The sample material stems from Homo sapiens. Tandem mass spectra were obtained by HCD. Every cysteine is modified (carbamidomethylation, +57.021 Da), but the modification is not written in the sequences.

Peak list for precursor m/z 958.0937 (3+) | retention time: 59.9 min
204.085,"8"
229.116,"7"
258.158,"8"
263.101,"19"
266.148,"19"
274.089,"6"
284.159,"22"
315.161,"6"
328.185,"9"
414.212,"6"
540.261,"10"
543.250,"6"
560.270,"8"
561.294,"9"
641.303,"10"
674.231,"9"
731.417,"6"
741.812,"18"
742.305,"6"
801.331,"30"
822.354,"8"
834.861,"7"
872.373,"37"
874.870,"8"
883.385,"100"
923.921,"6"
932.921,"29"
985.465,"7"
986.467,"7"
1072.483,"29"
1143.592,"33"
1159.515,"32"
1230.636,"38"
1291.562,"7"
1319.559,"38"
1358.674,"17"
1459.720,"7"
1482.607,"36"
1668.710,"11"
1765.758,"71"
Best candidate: FDTGSSNLWVPSVYCSSLACTNHNR (confidence 99%)
PTMs: only the fixed ones
Molecular formula: C122H182N36O41S2
Intensity explained: 76%
Bond coverage: 15 of 24
Explained peaks: 263.101 = b2, 266.148 = internal VPS-H2O, 284.159 = internal VPS, 315.161 = internal SNL, 414.212 = internal NLW, 540.261 = y4, 641.303 = y5, 741.812 = y12++, 801.331 = y6, 822.354 = b8, 834.861 = y14++, 872.373 = y7, 874.870 = y15-NH3++, 883.385 = y15++, 923.921 = y16-H2O++, 932.921 = y16++, 985.465 = y8, 986.467 = y8 isotope, 1072.483 = y9, 1159.515 = y10, 1291.562 = b12, 1319.559 = y11, 1482.607 = y12, 1668.710 = y14, 1765.758 = y15